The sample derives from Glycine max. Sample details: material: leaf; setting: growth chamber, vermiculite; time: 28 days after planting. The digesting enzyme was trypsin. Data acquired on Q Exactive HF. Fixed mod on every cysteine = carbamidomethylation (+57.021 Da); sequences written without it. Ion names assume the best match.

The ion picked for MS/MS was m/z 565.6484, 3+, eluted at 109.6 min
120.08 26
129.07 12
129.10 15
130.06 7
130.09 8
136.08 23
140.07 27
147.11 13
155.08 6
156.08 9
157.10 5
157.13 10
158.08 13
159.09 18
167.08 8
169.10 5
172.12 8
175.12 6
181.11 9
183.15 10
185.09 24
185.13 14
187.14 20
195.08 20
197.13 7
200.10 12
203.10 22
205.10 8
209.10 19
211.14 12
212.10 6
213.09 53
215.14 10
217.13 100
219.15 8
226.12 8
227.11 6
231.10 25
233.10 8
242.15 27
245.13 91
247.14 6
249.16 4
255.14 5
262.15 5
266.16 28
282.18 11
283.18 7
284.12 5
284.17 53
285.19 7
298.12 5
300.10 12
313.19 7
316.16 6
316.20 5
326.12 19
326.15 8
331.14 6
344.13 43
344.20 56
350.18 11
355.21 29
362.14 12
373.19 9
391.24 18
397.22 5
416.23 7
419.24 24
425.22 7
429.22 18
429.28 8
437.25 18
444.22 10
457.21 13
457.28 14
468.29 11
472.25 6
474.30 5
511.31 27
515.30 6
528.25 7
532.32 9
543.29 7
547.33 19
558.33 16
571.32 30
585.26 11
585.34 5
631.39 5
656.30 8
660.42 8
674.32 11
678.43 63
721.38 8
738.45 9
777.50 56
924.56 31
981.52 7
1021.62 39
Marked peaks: 678.43 y6, 344.20 int. PFV, 777.50 y7, 284.17 y2, 213.09 b2-H2O, 344.13 b3-H2O, 1021.62 y9, 924.56 y8, 355.21 y3, 266.16 y2-H2O, 511.31 y9^2, 242.15 int. IAG, 120.08 imm F, 231.10 b2, 419.24 int. PLAH, 203.10 a2, 129.10 y1-H2O, 457.28 int. PFVL, 457.21 b4-H2O, 147.11 y1, 200.10 int. AGA, 362.14 b3, 282.18 int. PLA, 674.32 b7, 468.29 y4, 373.19 int. MIAG, 130.09 y1-NH3, 226.12 int. GAP, 283.18 y5^2, 313.19 int. IAGA, 528.25 b5-H2O, 316.16 int. APF
Top candidate: ETMIAGAPFVLPLAHK
Certainty: firm
Calculated mass: 1693.9225 Da; Cleavages seen: 11 of 15; Neutral mass: 1693.923 Da; Order taken from the database: E1-T2, I4-A7